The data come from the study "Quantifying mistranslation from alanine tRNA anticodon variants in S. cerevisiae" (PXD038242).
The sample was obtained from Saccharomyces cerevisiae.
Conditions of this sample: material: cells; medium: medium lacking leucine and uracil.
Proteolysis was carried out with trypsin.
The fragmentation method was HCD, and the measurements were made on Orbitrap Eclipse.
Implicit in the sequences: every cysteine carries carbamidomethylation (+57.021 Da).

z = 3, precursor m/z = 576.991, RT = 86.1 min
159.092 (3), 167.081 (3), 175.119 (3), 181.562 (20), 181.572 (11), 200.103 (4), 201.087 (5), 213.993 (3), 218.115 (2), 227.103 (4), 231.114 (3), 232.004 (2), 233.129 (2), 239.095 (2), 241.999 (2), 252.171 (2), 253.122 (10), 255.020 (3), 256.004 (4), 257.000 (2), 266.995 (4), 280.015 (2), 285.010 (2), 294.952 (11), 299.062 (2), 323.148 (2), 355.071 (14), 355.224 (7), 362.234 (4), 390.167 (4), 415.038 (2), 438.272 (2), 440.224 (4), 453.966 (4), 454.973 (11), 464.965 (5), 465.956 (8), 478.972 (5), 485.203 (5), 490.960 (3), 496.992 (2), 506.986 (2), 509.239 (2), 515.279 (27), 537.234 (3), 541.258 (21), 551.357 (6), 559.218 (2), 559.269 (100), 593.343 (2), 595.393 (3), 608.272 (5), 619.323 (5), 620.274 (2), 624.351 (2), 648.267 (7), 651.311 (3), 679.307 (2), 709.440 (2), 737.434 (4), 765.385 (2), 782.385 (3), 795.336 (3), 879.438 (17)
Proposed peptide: LPK[Acetyl]K[Acetyl]WIPYAELMR, 35%; or something else, 65%
Neutral mass: 1727.951 Da
Ions assigned: 159.092 is imm. W, 175.119 is y1, 440.224 is y7^2, 551.357 is b4, 619.323 is y5, 709.440 is a5, 737.434 is b5, 782.385 is y6, 879.438 is y7